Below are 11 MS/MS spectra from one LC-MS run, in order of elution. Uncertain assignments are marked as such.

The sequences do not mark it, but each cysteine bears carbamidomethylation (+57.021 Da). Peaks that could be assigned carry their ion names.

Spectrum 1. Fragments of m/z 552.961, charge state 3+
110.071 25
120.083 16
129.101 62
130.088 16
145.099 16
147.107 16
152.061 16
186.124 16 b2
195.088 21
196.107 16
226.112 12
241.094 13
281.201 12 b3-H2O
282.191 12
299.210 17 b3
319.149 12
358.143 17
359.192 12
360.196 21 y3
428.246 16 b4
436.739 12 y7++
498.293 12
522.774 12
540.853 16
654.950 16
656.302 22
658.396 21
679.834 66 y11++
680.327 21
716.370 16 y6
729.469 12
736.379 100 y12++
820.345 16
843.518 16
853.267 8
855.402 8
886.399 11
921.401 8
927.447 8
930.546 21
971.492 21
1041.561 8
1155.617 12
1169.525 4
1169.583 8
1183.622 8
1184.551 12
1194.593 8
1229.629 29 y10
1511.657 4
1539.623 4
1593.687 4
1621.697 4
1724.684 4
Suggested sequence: GKLEELDRENLANR
Confidence: 90%

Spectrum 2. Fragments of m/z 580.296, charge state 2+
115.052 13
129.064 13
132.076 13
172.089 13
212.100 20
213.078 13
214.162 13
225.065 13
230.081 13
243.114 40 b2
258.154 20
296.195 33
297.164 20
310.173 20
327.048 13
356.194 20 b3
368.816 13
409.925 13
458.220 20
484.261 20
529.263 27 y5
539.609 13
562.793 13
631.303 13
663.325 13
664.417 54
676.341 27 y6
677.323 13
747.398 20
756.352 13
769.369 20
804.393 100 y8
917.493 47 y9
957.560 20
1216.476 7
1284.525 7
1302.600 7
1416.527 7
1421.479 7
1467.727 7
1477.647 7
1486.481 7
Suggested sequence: NQIGAFAAPDR
Confidence: 90%

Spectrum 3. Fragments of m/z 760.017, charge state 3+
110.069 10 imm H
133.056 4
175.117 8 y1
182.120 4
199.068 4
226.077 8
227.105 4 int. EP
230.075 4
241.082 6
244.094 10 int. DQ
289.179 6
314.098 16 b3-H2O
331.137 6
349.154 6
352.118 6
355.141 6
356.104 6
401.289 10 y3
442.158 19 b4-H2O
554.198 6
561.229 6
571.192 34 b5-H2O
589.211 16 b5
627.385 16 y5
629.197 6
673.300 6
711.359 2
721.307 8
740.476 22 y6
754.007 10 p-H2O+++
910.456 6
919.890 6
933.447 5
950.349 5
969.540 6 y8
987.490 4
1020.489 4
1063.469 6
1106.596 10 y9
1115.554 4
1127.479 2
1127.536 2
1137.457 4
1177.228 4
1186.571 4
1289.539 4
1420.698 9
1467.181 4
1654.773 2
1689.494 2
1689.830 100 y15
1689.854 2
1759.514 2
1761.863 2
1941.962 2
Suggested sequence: ESDQEPGSNNNHNDLPEIIR
Confidence: 90%

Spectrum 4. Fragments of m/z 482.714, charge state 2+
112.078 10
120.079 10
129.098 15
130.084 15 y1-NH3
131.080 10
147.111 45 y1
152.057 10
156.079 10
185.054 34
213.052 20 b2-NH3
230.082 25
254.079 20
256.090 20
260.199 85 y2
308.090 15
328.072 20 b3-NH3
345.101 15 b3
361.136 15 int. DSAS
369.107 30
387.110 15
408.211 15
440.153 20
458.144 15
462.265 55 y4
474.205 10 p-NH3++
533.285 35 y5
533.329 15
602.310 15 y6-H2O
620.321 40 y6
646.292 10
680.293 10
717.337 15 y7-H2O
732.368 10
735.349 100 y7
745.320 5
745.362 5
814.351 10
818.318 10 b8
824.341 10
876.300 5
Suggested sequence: DNDSASDIK
Confidence: 99%

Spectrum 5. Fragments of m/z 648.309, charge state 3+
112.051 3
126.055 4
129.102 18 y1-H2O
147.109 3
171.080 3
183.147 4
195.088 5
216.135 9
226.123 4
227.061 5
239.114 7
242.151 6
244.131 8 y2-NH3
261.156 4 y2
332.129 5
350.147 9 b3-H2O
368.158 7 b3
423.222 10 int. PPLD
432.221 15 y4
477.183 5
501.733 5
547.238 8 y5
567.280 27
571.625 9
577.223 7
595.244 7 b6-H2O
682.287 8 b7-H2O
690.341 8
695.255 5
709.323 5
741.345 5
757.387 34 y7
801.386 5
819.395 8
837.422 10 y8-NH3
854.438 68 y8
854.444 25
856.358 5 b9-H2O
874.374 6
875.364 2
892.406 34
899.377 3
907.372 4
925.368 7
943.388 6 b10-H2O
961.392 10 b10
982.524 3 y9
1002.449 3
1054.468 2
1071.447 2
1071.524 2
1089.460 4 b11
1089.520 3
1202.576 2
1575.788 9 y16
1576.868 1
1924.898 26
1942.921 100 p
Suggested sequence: ETHGSTSSSSKPPLDGNNK
Confidence: 90%

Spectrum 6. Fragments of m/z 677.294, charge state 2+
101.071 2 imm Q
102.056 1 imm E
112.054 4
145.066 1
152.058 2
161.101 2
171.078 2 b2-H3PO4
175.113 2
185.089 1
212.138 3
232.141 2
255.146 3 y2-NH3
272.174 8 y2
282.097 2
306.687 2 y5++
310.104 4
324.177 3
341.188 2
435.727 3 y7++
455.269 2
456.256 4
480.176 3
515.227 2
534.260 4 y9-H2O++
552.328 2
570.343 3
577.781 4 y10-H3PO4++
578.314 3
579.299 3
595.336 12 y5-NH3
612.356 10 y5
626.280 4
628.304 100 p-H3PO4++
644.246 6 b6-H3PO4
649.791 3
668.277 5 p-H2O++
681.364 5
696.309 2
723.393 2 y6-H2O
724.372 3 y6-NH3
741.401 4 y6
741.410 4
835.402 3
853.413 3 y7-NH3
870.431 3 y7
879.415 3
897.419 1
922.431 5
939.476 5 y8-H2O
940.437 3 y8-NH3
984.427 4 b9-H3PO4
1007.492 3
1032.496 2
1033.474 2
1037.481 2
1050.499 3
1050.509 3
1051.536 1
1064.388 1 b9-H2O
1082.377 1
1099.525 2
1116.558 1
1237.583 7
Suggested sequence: TS(ph)QSEEPSRPR
Confidence: 55%
Competing matches: TSQS(ph)EEPSRPR 45%
Same sequence; the site is what is uncertain.

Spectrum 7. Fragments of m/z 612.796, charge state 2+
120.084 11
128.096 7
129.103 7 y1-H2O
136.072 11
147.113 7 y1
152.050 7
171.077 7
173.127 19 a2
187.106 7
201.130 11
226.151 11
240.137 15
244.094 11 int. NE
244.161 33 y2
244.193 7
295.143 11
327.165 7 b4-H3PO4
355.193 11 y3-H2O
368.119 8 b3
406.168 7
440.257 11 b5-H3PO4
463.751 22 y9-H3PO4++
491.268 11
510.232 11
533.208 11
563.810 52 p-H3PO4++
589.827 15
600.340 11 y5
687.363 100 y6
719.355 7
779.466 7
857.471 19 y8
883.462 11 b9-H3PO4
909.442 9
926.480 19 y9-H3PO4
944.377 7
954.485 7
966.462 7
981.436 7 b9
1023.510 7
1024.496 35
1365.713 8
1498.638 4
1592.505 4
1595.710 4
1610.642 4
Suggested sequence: SLS(ph)GISLNEPK
Confidence: 95%

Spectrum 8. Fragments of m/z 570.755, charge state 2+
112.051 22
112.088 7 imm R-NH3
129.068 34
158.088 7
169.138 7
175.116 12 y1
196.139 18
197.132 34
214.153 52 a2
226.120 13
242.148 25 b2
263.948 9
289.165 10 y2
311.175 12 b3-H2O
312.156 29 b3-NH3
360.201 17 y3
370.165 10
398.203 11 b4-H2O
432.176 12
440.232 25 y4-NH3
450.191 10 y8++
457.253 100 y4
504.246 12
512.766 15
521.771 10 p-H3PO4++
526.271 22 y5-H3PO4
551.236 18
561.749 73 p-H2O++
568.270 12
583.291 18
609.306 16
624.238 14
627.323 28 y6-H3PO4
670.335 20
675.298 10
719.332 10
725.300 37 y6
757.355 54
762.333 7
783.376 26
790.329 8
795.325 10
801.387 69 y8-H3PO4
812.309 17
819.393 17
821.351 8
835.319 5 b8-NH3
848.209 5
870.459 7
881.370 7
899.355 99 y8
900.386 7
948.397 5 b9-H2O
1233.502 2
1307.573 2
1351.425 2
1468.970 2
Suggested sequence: QISSTS(ph)PANR
Confidence: 95%

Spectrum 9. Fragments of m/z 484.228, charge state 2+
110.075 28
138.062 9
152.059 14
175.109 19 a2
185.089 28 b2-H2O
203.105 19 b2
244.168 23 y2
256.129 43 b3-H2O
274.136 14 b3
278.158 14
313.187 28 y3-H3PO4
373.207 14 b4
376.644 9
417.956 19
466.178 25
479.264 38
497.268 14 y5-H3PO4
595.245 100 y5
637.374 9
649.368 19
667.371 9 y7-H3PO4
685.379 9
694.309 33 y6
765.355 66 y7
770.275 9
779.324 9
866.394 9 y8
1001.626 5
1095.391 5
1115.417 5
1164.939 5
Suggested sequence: TTAVPSS(ph)PK
Confidence: 95%

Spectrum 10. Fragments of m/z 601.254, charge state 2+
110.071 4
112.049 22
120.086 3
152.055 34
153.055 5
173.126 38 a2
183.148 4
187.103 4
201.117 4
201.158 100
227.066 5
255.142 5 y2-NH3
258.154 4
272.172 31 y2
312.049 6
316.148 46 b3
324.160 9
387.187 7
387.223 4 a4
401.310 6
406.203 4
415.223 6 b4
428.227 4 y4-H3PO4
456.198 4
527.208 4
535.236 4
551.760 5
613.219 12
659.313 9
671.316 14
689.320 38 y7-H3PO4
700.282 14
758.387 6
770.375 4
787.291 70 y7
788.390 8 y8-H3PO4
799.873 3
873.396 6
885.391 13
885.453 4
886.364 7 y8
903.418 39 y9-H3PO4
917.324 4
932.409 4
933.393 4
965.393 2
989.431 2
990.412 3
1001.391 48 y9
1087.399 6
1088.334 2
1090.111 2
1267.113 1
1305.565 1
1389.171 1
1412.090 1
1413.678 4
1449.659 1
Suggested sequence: SIDVSSSSS(ph)PR
Confidence: 45%
Competing matches: SIDVSS(ph)SSSPR 15%; SIDVSSSS(ph)SPR 10%; SIDVSSS(ph)SSPR 10%; anything else 20%
Same sequence; the site is what is uncertain.

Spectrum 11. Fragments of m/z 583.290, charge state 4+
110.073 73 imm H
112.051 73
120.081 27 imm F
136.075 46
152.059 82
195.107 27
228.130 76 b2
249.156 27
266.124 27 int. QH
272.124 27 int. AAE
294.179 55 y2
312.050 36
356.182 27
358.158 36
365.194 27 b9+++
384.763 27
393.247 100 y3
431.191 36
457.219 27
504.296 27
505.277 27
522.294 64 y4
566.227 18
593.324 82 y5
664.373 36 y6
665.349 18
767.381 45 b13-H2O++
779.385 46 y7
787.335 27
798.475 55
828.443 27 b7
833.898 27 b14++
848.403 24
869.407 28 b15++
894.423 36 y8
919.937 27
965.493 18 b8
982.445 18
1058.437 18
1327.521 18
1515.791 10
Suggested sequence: VQVQHVHHQQQSDDAAEVFK
Confidence: 99%

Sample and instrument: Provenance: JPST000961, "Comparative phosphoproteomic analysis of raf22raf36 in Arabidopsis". Sample species: Arabidopsis thaliana. The study examines how the Raf-like kinases Raf36 and Raf22, which act downstream of SnRK2 kinases, shape abscisic acid (ABA) signalling in Arabidopsis. Phosphoproteomes of wild-type and raf22raf36-1 double mutant plants were compared to find proteins phosphorylated downstream of these kinases. The protein sample was treated with trypsin for digestion. The measurements were made on TripleTOF 5600.